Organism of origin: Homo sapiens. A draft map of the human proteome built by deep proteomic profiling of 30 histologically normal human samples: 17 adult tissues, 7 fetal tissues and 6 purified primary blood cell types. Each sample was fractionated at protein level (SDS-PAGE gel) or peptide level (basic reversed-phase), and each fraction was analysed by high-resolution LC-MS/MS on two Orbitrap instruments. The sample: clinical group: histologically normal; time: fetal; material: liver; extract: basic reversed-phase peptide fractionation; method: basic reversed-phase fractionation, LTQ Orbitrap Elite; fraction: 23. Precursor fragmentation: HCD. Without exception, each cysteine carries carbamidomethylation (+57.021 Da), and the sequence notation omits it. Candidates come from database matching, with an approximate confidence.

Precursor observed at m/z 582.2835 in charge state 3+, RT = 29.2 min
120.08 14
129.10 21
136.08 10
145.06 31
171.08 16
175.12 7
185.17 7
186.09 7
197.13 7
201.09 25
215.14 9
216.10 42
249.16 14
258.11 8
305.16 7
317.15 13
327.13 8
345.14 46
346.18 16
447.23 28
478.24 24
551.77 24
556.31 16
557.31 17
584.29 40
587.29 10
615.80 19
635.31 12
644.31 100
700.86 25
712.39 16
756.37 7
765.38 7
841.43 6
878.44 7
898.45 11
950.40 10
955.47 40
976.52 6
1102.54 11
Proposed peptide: SGAEIGGAFGGEKHTGGGR, 99%
Elemental formula: C72H113N25O26; Matched intensity: 80%
Ion assignments:
120.08  imm F
145.06  b2+
175.12  y1+
186.09  internal GGA
201.09  internal AE
216.10  b3+
258.11  internal GAE
317.15  a4+
327.13  b4-H2O+
345.14  b4+
346.18  y4+
447.23  y5+
478.24  y10++
551.77  y11++
584.29  y6+
587.29  y12++
615.80  y13++
635.31  y14-H2O++
644.31  y14++
700.86  y15++
712.39  y7+
756.37  y16-H2O++
765.38  y16++
841.43  y8+
898.45  y9+
955.47  y10+
1102.54  y11+